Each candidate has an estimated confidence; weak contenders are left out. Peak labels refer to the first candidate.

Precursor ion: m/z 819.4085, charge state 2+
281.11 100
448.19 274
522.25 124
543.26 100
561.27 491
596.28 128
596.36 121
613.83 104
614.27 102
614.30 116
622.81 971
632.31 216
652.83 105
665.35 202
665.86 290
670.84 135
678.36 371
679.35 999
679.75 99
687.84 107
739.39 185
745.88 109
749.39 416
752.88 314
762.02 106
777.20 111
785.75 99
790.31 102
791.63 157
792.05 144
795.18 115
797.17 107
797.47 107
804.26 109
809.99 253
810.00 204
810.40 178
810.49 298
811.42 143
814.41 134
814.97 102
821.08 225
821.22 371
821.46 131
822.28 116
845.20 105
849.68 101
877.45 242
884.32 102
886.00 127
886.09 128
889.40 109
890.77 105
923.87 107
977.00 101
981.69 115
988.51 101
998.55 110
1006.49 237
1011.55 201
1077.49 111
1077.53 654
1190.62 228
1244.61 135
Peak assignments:
* 281.11 = y2+ +FD
* 522.25 = y4+ +QL
* 678.36 = y5+ +R
* 749.39 = y6+ +A
* 877.45 = y7+ +Q
* 1006.49 = y8+ +E
* 1077.53 = y9+ +A
* 1190.62 = y10+ +L
* 448.19 = b5+
* 561.27 = b6+ +L
* 632.31 = b7+ +A
* 889.40 = b9+ +EQ
* 1244.61 = b12+ +ARQ
* 622.81 = b12++
* 679.35 = b13++ +L
* 752.88 = b14++ +F
* 687.84 = y12-H2O++
* 543.26 = b6-H2O+
* 614.30 = b7-H2O+
* 670.84 = b13-NH3++
* 810.40 = precursor-H2O++
Rank 1: TSGMALAEQARQLFD
Certainty: 99%
Calculated mass: 1636.7879 Da
Share of listed intensity explained: 52%
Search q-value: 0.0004
Protein: Glycerate kinase (Glyctk, Q8QZY2)
Species: Mus musculus
Order taken from the database: T1-A5

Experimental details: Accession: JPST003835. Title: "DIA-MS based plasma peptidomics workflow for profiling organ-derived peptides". Source organism: Mus musculus. Experimental condition: material: liver; extract: endogenous peptide extract. The peptides went into the measurement without being digested by a protease. MS/MS acquired on timsTOF HT.